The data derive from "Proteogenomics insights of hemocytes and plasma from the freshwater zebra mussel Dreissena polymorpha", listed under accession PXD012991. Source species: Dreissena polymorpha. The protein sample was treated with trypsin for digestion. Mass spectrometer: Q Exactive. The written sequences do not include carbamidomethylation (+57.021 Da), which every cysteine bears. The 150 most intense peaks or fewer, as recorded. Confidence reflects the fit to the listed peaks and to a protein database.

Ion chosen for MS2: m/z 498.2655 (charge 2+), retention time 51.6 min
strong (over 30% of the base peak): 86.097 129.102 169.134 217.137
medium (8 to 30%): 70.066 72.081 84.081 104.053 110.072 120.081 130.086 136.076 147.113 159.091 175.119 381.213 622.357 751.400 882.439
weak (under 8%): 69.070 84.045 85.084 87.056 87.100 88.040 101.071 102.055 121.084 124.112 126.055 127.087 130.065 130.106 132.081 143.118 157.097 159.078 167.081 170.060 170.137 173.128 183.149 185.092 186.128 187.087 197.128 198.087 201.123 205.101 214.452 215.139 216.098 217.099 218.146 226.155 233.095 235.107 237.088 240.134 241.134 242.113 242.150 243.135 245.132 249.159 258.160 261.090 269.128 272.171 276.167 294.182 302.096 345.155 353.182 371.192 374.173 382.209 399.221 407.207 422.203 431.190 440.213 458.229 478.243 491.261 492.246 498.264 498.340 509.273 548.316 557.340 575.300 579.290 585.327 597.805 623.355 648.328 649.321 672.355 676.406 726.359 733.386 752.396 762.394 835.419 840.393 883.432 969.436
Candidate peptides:
#1 IMEIQSFK 0.99
Modified residues: none; Share of listed intensity explained: 59%; Cleavages seen: 7 of 7; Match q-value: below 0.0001; From protein: Protein kinase domain-containing protein (DPMN_067471, A0A9D4BTK8); Precursor neutral mass: 994.516 Da; Order not shown by the fragments: none
Matched peaks:
| m/z | ion |
|---|---|
| 86.097 | Imm-L/I |
| 217.137 | a(2) |
| 129.102 | y(1)-H2O |
| 751.400 | y(6) |
| 120.081 | Imm-F |
| 84.081 | Imm-K-NH3 |
| 882.439 | y(7) |
| 147.113 | y(1) |
| 622.357 | y(5) |
| 381.213 | y(3) |
| 104.053 | Imm-M |
| 130.086 | y(1)-NH3 |
| 261.090 | internal ME |
| 245.132 | b(2) |
| 101.071 | Imm-Q |
| 509.273 | y(4) |
| 294.182 | y(2) |
| 492.246 | y(4)-NH3 |
| 752.396 | y(6) isotope |
| 233.095 | internal ME-CO |
| 84.045 | Imm-E-H2O |
| 102.055 | Imm-E |
| 733.386 | y(6)-H2O |
| 498.264 | p^2+ |
| 491.261 | y(4)-H2O |
| 235.107 | internal SF |
| 374.173 | b(3) |
| 215.139 | internal EI-CO |
| 198.087 | internal QS-H2O |
| 87.100 | Imm-L/I isotope |
| 371.192 | internal EIQ |
| 353.182 | internal EIQ-H2O |
| 130.106 | y(1)-H2O isotope |
| 242.150 | internal IQ |
| 243.135 | internal EI |
| 216.098 | internal QS |
| 623.355 | y(5) isotope |
| 217.099 | internal SF-H2O |
| 121.084 | Imm-F isotope |
| 85.084 | Imm-K-NH3 isotope |